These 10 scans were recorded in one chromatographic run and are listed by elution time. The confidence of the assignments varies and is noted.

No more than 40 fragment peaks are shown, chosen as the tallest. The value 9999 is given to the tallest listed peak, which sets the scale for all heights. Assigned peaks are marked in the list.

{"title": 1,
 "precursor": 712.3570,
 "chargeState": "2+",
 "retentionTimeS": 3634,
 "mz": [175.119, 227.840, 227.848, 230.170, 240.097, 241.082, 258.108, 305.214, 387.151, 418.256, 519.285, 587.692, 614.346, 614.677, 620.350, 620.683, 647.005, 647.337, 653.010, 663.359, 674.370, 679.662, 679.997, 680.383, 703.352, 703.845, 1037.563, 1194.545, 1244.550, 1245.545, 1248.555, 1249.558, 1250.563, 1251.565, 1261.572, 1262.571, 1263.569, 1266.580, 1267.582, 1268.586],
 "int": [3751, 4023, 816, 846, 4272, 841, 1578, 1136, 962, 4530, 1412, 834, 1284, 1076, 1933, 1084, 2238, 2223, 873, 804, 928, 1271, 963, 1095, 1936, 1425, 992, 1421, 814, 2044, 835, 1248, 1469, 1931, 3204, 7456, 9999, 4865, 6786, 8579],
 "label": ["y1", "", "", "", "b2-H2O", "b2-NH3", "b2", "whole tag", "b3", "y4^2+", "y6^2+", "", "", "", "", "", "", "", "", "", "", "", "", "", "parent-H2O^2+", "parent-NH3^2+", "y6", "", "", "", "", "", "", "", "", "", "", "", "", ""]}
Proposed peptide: (ac)-SQESDNNK(tmtpro)R
Certainty: confident, 99%
Competing matches: -
Mods: acetylation on the N-terminus and a TMTpro tag on K8
Calculated monoisotopic mass: 1422.7024 Da
Source protein: Grainyhead-like protein 2 homolog (GRHL2, Q6ISB3)

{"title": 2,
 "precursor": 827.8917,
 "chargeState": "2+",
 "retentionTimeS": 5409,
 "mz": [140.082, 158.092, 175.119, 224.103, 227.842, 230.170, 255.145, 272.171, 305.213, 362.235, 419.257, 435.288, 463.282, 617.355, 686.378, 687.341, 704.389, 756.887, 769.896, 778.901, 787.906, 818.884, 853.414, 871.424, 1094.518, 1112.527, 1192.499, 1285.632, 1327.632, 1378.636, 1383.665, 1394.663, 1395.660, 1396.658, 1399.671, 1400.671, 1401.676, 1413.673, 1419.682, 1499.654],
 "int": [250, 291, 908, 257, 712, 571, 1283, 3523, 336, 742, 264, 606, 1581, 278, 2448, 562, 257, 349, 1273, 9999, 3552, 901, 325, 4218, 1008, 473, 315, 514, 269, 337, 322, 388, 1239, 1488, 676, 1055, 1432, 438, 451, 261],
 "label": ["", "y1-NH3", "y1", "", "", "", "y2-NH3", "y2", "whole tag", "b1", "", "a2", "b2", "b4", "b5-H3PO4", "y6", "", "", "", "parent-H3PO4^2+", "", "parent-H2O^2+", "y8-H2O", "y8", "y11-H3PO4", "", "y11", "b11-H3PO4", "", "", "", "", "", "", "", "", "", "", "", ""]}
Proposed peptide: (tmtpro)-GTPGS(ph)PSGTQEPR
Certainty: fairly confident, 95%
Competing matches: -
Mods: a TMTpro tag on the N-terminus and phosphorylation on S5
Calculated monoisotopic mass: 1653.7684 Da
Source protein: snRNA-activating protein complex subunit 4 (SNAPC4, Q5SXM2)

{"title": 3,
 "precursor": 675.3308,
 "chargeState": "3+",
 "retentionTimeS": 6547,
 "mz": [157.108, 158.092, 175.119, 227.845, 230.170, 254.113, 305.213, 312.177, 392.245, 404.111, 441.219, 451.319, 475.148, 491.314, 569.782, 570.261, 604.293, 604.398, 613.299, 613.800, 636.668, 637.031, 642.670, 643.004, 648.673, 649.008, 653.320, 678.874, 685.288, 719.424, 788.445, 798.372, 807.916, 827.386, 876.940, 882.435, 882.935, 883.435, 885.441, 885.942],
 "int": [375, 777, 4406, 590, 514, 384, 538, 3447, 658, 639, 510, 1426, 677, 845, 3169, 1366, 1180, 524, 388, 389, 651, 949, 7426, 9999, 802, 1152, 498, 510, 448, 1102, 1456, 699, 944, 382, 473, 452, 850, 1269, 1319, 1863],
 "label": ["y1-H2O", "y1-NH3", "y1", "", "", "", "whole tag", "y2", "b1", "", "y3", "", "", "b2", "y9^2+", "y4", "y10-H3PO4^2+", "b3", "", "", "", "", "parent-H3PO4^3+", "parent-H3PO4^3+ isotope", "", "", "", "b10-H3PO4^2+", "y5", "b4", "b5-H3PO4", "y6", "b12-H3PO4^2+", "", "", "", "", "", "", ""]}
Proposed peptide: (tmtpro)-SVLDS(ph)PSRLDEEHR
Certainty: confident, 99%
Competing matches: -
Mods: a TMTpro tag on the N-terminus and phosphorylation on S5
Calculated monoisotopic mass: 2022.9696 Da

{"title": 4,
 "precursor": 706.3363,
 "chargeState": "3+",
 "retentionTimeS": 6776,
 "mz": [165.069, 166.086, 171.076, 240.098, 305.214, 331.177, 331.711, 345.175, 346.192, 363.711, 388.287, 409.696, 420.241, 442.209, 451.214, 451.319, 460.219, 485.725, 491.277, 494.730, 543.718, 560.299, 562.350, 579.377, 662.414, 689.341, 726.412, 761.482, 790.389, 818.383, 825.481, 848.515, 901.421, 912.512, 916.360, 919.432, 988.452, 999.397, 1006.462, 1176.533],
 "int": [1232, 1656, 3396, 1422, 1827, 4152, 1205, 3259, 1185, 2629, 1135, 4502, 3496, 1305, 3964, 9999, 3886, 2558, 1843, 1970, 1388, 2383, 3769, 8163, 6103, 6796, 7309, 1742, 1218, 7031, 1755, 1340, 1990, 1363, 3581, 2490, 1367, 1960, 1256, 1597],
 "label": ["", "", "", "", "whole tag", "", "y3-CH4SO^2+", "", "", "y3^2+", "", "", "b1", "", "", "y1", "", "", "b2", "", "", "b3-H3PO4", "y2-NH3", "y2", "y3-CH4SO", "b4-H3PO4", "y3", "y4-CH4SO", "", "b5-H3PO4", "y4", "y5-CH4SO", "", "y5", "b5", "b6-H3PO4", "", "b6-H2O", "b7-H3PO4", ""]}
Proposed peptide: (tmtpro)-DAS(ph)EETSTSVM(ox)QK(tmtpro)
Certainty: confident, 99%
Competing matches: -
Mods: a TMTpro tag on the N-terminus, phosphorylation on S3, oxidation on M11 and a TMTpro tag on K13
Calculated monoisotopic mass: 2115.9892 Da
Source protein: Nonsense-mediated mRNA decay factor SMG9 (SMG9, Q9H0W8)

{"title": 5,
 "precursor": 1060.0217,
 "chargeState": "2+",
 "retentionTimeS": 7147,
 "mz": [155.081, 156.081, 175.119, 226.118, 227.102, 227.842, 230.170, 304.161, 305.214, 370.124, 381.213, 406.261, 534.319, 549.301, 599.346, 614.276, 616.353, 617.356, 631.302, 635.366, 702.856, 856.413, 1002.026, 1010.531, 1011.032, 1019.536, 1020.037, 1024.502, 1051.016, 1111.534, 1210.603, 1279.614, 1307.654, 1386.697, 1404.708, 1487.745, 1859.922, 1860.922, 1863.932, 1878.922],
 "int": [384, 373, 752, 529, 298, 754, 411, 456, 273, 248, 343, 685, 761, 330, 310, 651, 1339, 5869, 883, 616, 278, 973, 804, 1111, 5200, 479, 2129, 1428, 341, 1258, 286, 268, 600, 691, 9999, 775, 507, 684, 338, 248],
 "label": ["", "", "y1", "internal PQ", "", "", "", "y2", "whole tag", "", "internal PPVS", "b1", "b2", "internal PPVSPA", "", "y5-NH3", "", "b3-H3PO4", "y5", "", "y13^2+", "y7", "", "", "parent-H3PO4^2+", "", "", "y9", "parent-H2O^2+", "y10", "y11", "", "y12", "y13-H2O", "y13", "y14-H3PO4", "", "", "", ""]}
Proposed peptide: (tmtpro)-TQT(ph)PPVSPAPQPTEER
Certainty: confident, 99%
Competing matches: -
Mods: a TMTpro tag on the N-terminus and phosphorylation on T3
Calculated monoisotopic mass: 2118.0319 Da
Source protein: Src substrate cortactin (CTTN, Q14247)

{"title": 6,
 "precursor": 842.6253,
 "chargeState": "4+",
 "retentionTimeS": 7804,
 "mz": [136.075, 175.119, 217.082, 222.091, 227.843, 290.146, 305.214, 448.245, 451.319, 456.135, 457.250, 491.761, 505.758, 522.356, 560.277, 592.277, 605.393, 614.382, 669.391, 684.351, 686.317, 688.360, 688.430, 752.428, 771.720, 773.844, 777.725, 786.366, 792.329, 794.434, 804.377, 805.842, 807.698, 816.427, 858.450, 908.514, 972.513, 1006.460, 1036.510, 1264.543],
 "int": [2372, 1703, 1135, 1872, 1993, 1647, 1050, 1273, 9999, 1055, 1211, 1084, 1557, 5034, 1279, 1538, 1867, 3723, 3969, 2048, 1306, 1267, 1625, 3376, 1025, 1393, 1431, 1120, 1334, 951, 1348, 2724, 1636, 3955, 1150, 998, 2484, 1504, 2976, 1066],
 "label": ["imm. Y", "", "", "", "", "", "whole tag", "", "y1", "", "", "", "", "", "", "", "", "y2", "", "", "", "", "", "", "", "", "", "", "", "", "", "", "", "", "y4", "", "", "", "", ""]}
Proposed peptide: (tmtpro)-GLM(ox)AGGRPEGQYS(ph)EDEDTDTDEYK(tmtpro)
Certainty: doubtful, 20%
Competing matches: (tmtpro)-GLM(ox)AGGRPEGQY(ph)SEDEDTDTDEYK(tmtpro) - doubtful, 15%; (tmtpro)-GLM(ox)AGGRPEGQYSEDEDT(ph)DTDEYK(tmtpro) - doubtful, 10%; (tmtpro)-GLM(ox)AGGRPEGQYSEDEDTDT(ph)DEYK(tmtpro) - doubtful, 10%; something unlisted - tentative, 45%

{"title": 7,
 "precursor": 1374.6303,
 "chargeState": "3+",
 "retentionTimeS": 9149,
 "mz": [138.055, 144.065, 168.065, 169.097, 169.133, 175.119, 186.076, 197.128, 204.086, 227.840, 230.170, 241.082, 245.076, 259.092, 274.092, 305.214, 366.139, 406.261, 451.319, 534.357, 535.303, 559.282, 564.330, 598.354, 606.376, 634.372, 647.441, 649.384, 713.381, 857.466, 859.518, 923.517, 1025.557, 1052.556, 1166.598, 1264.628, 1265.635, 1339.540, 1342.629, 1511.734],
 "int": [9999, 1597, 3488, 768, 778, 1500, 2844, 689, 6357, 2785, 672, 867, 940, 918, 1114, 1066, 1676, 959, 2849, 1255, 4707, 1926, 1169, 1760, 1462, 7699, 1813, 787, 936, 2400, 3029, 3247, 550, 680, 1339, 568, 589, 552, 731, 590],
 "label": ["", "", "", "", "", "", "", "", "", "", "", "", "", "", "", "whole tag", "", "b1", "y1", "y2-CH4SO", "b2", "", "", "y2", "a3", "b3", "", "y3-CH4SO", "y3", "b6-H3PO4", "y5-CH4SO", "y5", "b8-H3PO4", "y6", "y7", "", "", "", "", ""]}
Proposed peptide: (tmtpro)-TEVPGS(ph)PAGTEGNC(cam)QEATGPSTVDTQNEPLDM(ox)K(tmtpro)
Certainty: fairly confident, 85%
Competing matches: something unlisted - doubtful, 15%
Mods: a TMTpro tag on the N-terminus, phosphorylation on S6, carbamidomethylation on C14, oxidation on M32 and a TMTpro tag on K33
Calculated monoisotopic mass: 4120.8739 Da
Source protein: Leucine-rich repeat flightless-interacting protein 1 (LRRFIP1, Q32MZ4)

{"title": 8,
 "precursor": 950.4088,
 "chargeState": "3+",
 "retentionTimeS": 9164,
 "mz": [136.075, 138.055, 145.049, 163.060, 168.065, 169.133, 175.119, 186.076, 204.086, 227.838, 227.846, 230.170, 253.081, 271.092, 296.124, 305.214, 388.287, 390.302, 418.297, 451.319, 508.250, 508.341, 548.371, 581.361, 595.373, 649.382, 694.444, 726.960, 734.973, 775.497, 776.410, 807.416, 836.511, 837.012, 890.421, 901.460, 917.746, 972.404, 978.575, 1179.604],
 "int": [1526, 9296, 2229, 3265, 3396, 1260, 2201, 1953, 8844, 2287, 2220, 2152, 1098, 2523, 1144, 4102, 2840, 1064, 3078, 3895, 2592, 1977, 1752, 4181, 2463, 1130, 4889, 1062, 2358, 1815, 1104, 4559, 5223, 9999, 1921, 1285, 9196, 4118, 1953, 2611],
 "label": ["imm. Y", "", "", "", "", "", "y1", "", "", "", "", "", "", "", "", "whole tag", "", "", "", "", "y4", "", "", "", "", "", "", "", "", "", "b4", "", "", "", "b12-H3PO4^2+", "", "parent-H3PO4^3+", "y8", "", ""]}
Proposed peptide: (tmtpro)-ENVEYIEREES(ph)DGEYDEFGR
Certainty: doubtful, 35%
Competing matches: (tmtpro)-ENVEY(ph)IEREESDGEYDEFGR - doubtful, 25%; something unlisted - tentative, 40%

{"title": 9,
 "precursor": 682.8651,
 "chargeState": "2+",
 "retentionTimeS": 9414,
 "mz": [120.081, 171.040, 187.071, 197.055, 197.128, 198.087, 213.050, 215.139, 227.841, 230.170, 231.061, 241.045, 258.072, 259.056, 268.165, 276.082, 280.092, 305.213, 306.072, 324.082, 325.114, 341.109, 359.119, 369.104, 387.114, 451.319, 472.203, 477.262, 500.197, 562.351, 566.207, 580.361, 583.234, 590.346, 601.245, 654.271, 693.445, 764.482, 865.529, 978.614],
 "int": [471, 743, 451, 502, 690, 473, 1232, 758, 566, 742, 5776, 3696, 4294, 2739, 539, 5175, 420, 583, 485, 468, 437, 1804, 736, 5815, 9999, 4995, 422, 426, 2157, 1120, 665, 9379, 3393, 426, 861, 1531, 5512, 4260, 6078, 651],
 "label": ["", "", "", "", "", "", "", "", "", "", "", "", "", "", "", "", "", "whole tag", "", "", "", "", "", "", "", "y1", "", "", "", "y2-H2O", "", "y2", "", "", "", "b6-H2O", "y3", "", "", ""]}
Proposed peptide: (ac)-SQEGVELEK(tmtpro)
Certainty: fairly confident, 90%
Competing matches: -
Mods: acetylation on the N-terminus and a TMTpro tag on K9
Calculated monoisotopic mass: 1363.7156 Da
Source protein: Shiftless antiviral inhibitor of ribosomal frameshifting protein (SHFL, Q9NUL5)

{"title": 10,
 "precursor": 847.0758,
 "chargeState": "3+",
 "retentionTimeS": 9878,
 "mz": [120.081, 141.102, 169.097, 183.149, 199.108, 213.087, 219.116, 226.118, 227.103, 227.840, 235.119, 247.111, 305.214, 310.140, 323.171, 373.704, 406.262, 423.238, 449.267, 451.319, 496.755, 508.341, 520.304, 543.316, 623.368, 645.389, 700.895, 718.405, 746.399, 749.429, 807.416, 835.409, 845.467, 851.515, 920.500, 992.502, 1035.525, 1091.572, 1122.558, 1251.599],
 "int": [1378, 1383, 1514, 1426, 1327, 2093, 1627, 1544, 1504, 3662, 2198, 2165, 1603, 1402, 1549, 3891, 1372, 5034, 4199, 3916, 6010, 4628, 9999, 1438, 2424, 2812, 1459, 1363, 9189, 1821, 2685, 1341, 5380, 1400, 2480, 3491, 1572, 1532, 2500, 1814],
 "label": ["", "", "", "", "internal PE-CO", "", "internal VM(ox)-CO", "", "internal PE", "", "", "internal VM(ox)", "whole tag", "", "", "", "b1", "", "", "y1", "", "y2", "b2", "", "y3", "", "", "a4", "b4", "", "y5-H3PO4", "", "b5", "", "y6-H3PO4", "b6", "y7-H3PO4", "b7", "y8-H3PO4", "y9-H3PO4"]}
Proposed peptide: (tmtpro)-TNPEVM(ox)VVESDLS(ph)DDGK(tmtpro)
Certainty: confident, 99%
Competing matches: -
Mods: a TMTpro tag on the N-terminus, oxidation on M6, phosphorylation on S13 and a TMTpro tag on K17
Calculated monoisotopic mass: 2538.2058 Da
Source protein: Cell division cycle-associated 7-like protein (CDCA7L, Q96GN5)

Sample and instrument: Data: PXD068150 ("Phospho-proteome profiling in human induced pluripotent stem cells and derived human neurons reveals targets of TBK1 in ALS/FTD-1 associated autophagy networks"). The sample originates from Homo sapiens. The study identifies TBK1 phosphorylation targets linked to ALS/FTD by comparing isogenic induced pluripotent stem cell lines with different TBK1 genotypes, both as proliferating stem cells and as induced excitatory neurons. Samples were multiplexed with TMTpro 18-plex labels and analysed by phosphoproteomics normalised to protein abundance. Sample conditions: method: TMTpro 18-plex, Orbitrap HCD MS2. Cleavage enzyme: trypsin. Fragmented using HCD.